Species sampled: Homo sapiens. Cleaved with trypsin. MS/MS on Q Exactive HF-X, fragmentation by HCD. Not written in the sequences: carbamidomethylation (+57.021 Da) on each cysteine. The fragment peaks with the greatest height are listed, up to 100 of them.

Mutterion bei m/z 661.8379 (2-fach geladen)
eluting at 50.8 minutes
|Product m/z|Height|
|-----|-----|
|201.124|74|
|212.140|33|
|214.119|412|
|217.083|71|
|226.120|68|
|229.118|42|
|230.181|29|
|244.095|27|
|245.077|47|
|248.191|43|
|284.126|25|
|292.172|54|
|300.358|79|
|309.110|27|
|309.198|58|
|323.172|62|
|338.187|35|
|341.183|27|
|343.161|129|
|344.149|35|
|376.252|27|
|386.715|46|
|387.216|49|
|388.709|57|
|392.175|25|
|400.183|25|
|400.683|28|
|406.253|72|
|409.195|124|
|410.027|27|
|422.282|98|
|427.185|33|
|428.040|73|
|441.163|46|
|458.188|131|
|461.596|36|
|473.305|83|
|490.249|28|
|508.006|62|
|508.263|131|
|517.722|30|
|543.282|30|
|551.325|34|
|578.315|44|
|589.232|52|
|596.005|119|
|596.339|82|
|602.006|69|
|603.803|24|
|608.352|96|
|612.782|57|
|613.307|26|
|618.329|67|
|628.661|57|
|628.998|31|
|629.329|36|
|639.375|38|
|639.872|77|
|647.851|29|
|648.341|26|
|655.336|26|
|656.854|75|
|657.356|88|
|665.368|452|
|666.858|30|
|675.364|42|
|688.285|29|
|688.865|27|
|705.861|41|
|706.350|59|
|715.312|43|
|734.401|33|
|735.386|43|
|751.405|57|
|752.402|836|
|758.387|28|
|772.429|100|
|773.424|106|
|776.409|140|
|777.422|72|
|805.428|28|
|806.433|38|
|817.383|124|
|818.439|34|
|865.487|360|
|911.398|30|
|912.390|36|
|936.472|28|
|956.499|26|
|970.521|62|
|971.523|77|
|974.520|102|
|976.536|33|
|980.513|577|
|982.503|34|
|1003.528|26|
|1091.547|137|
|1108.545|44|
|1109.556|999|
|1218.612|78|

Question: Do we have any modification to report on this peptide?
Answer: Yep: a heavy SILAC label on R12.

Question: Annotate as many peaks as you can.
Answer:
  201.124 int. LS
  214.119 b2
  217.083 int. ED-CO
  229.118 int. VE
  244.095 int. GGE
  245.077 int. ED
  292.172 y2-NH3
  309.198 y2
  343.161 b3
  344.149 int. VED
  422.282 y3
  441.163 b4-NH3
  458.188 b4
  551.325 y4
  608.352 y5
  648.341 y6-NH3
  665.368 y6
  752.402 y7
  865.487 y8
  980.513 y9
  1091.547 y10-H2O
  1109.556 y10

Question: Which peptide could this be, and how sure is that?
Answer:
1) NVEDLSGGELQR[Label:13C(6)] | high, 99%

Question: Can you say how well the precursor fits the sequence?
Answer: m/z (calc) = 661.8357; error = +3.3 ppm.

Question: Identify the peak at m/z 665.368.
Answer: You are looking at y6 at m/z 665.368, which corresponds to the last 6 residues (GGELQR), charge 1+.

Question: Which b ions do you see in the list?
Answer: b2, b3 and b4.